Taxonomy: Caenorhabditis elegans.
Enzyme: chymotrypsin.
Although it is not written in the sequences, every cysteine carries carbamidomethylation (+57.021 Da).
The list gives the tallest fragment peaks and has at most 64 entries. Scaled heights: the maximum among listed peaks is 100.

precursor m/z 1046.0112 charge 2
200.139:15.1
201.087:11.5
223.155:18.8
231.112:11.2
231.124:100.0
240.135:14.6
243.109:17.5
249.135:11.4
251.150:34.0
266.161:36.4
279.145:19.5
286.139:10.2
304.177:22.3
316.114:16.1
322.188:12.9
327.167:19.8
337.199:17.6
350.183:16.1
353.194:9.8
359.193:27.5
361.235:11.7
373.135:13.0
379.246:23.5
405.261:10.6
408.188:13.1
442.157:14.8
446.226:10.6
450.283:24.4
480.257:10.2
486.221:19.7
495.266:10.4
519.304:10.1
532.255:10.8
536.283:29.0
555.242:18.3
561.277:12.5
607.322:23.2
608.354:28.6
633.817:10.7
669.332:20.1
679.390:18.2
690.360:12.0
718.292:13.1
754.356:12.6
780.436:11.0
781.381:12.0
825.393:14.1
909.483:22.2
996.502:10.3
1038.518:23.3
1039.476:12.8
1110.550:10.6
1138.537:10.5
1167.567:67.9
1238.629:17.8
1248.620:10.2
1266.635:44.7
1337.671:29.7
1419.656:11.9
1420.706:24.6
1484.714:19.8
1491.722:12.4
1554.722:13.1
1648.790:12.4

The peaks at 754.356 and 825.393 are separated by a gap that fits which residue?
With a residue mass of 71.037, alanine (A) matches the gap of 71.037.

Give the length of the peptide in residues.
The peptide is 19 residues long.

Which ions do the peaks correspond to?
m/z 408.188: y3
m/z 536.283: y4
m/z 607.322: y5
m/z 754.356: y6
m/z 825.393: y7
m/z 1554.722: y14
m/z 266.161: b2
m/z 379.246: b3
m/z 450.283: b4
m/z 608.354: b6
m/z 679.390: b7
m/z 780.436: b8
m/z 909.483: b9
m/z 1038.518: b10
m/z 1167.567: b11
m/z 1266.635: b12
m/z 633.817: b12²⁺
m/z 1337.671: b13
m/z 669.332: b13²⁺
m/z 1484.714: b14
m/z 690.360: y6-CH4SO
m/z 1648.790: y16-CH4SO
m/z 249.135: b2-NH3
m/z 361.235: b3-H2O
m/z 519.304: b5-H2O
m/z 1248.620: b12-H2O
m/z 1420.706: b14-CH4SO
m/z 200.139: AK internal
m/z 223.155: HL-CO internal
m/z 243.109: NQ internal
m/z 251.150: HL internal
m/z 322.188: HLA internal

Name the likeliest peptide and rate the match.
KHLASAATEEEVAM(ox)AKNQF
Chance of being right: 0.99

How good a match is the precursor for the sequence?
The deviation from the calculated m/z of 1046.0124 is -1.2 ppm.